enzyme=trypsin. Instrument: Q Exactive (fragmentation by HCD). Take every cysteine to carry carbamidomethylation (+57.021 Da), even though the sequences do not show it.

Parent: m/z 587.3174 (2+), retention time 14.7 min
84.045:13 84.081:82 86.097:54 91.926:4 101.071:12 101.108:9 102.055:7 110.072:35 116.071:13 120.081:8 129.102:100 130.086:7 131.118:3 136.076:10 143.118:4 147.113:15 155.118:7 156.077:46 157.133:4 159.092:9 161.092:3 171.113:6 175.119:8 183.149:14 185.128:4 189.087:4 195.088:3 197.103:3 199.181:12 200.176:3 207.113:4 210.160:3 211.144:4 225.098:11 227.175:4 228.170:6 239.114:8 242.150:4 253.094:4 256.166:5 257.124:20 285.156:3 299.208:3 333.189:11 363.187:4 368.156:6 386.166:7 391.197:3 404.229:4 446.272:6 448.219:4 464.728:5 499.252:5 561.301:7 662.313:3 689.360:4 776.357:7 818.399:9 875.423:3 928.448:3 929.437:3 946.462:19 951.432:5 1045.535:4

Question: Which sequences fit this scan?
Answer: KVAVNYLETH (confidence 99%)

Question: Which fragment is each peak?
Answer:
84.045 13 E-H2O immonium
84.081 82 K-NH3 immonium
86.097 54 L/I immonium
91.926 4 n/a
101.071 12 n/a
101.108 9 a1
102.055 7 E immonium
110.072 35 H immonium
116.071 13 n/a
120.081 8 n/a
129.102 100 n/a
130.086 7 n/a
131.118 3 n/a
136.076 10 Y immonium
143.118 4 n/a
147.113 15 n/a
155.118 7 n/a
156.077 46 y1
157.133 4 n/a
159.092 9 n/a
161.092 3 n/a
171.113 6 n/a
175.119 8 n/a
183.149 14 n/a
185.128 4 n/a
189.087 4 n/a
195.088 3 n/a
197.103 3 n/a
199.181 12 n/a
200.176 3 a2
207.113 4 n/a
210.160 3 b2-H2O
211.144 4 b2-NH3
225.098 11 n/a
227.175 4 n/a
228.170 6 b2
239.114 8 y2-H2O
242.150 4 n/a
253.094 4 n/a
256.166 5 n/a
257.124 20 y2
285.156 3 internal-AVN
299.208 3 b3
333.189 11 n/a
363.187 4 n/a
368.156 6 y3-H2O
386.166 7 y3
391.197 3 internal-NYL
404.229 4 n/a
446.272 6 n/a
448.219 4 internal-AVNY
464.728 5 y8-H2O++
499.252 5 y4
561.301 7 n/a
662.313 3 y5
689.360 4 n/a
776.357 7 y6
818.399 9 n/a
875.423 3 y7
928.448 3 y8-H2O
929.437 3 y8-NH3
946.462 19 y8
951.432 5 n/a
1045.535 4 y9

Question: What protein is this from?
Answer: HEAT repeat domain-containing protein (HA285_02850, A0A7J4MVP8, Methanothermobacter thermautotrophicus), residues 176 to 185.